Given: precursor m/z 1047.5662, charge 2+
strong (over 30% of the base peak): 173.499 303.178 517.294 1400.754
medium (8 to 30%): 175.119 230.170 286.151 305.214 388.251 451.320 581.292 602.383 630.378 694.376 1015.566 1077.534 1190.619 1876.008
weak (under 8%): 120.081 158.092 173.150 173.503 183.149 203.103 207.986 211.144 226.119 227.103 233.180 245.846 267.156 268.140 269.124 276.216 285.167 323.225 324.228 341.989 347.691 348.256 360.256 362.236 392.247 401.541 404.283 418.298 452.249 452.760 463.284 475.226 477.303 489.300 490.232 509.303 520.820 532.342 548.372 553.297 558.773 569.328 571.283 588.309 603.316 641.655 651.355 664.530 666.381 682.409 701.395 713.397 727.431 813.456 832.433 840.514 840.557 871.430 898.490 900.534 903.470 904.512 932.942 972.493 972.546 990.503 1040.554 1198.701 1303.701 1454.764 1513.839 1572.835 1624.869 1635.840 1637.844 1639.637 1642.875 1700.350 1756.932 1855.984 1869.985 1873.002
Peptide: (tmtpro)-M(ox)ELPIISSAMLIGDQR
Estimated confidence: firm
Runners-up: none
Formula: C84[13C]7H157N21[15N]2O28S2
Mass error: -0.3 ppm
Backbone bonds with an ion: 14 of 15
Protein: Long-chain-fatty-acid--CoA ligase ACSBG1 (Acsbg1, Q924N5)
Position in protein: 586-601
Stretches of unproven order: G13-D14
Annotation:
  303.178 y2
  517.294 b2-CH4SO
  1400.754 y13
  630.378 b3-CH4SO
  1015.566 parent-CH4SO^2
  581.292 b2
  175.119 y1
  305.214 intact tag
  694.376 b3
  1077.534 y10
  1190.619 y11
  286.151 y2-NH3
  840.514 b5-CH4SO
  452.249 b1
  1513.839 y14
  1642.875 y15
  285.167 y2-H2O
  183.149 int. LP-CO
  727.431 b4-CH4SO
  324.228 int. LPI
  588.309 y5
  904.512 b5
  666.381 a3
  903.470 y8
  990.503 y9
  553.297 a2
  569.328 int. PIISSA
  475.226 y4
  1624.869 y15-H2O
  1303.701 y12
  701.395 y6
  571.283 y5-NH3
  158.092 y1-NH3
  972.493 y9-H2O
  211.144 int. LP
  832.433 y7
  1198.701 b9-CH4SO

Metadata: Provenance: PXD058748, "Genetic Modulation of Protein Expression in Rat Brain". Taxonomy: Rattus norvegicus. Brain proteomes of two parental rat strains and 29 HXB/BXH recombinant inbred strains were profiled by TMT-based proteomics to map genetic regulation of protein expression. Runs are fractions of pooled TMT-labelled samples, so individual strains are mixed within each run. Conditions of this sample: material: whole brain. Cleaved with trypsin. Fragmentation: HCD; instrument: Orbitrap Fusion.